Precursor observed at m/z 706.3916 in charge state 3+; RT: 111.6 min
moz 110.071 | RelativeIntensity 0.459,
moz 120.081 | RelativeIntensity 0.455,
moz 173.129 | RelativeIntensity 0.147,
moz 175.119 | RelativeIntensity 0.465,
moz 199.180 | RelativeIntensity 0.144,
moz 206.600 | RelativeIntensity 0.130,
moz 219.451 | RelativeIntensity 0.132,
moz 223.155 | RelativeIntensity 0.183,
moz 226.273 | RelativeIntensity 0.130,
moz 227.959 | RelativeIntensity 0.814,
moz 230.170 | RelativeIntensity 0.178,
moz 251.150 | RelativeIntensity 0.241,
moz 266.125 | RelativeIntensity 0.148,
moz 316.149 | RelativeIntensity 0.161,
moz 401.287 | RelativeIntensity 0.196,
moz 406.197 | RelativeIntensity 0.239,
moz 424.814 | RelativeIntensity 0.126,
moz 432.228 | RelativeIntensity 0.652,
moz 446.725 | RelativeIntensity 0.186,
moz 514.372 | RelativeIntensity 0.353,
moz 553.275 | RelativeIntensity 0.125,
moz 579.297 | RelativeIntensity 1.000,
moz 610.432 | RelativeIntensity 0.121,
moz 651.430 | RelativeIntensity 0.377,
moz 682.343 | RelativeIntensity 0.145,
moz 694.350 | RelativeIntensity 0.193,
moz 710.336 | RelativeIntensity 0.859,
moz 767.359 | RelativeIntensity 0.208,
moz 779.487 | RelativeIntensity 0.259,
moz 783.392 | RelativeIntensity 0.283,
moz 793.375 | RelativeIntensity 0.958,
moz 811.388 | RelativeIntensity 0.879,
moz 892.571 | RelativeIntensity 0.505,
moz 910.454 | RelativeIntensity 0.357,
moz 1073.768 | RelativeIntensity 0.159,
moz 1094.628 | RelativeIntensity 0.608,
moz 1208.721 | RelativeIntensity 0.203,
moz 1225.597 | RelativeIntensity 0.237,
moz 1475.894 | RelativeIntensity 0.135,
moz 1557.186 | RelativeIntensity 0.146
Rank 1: (+229.16)-SDFMTVLSDLQHILIR - 99%
Mods: a TMT 6/10/11-plex tag on the N-terminus
Chemical formula: C92[13C]4H158N23[15N]O27S
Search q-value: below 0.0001
Source protein: Terribly reduced optic lobes, isoform BD (trol, A0ACD4DAU3)
Protein's organism: Drosophila melanogaster
Observed mass: 2116.153 Da
Stretches of unproven order: S1-D2, S8-D9
Ions assigned:
- immonium H, 110.071
- immonium F, 120.081
- y1, 175.119
- int HI-CO, 223.155
- cleaved tag, 230.170
- int HI, 251.150
- int QH, 266.125
- int LSD, 316.149
- y3, 401.287
- b2, 432.228
- y4, 514.372
- b3, 579.297
- y5, 651.430
- a4, 682.343
- b4, 710.336
- y6, 779.487
- a5, 783.392
- b5-H2O, 793.375
- b5, 811.388
- y7, 892.571
- b6, 910.454
- y9, 1094.628
- b9, 1225.597

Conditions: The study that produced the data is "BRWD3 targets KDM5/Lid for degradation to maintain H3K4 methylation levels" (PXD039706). The sample under study is from Drosophila melanogaster. Proteolysis: trypsin. Acquired on Orbitrap Fusion with HCD.